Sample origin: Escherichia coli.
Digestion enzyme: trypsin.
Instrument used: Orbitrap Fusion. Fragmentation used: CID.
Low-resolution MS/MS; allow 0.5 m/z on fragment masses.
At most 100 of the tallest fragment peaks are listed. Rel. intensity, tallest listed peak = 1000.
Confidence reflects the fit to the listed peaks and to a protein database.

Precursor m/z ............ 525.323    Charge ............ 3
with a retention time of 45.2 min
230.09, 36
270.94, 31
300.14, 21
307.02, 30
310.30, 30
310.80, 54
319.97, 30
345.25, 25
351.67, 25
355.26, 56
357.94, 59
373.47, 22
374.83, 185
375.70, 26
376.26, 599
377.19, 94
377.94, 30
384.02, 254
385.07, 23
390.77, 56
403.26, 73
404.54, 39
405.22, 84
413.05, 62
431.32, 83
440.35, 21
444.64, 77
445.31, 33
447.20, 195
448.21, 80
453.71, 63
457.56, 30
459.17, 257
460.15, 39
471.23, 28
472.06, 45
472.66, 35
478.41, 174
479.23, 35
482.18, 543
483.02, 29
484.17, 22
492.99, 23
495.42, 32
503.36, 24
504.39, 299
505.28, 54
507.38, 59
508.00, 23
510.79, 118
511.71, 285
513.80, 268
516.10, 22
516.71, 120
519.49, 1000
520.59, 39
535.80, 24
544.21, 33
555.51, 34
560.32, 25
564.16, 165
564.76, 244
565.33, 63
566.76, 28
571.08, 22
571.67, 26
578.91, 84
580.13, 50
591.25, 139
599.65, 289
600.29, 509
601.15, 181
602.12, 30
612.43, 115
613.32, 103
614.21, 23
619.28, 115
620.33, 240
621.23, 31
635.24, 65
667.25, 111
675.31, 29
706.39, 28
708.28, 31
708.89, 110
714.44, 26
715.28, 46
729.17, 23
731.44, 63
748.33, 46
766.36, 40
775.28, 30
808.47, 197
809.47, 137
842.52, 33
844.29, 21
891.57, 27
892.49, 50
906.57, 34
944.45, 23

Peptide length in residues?
Peptide length = 11 residues.

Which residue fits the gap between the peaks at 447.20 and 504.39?
Taking the difference yields 57.19, in agreement with glycine (G), residue mass 57.02.

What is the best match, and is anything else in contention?
[TMT6plex]-PIATPVFDGAK[TMT6plex], probability 99%

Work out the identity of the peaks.
- y1, 376.26
- y2, 447.20
- y3, 504.39
- y4, 619.28
- y5, 766.36
- y5(2+), 384.02
- y7(2+), 482.18
- b2, 440.35
- b4, 612.43
- b6, 808.47
- b6(2+), 405.22
- b7(2+), 478.41
- b9(2+), 564.76
- b10(2+), 600.29
- y5-H2O(2+), 374.83
- p-H2O(3+), 519.49
- y1 M+1, 377.19
- y2 M+1, 448.21
- y3 M+1, 505.28

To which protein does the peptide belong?
DNA-directed RNA polymerase subunit beta (rpoB, P0A8V4), residues 1181 to 1191.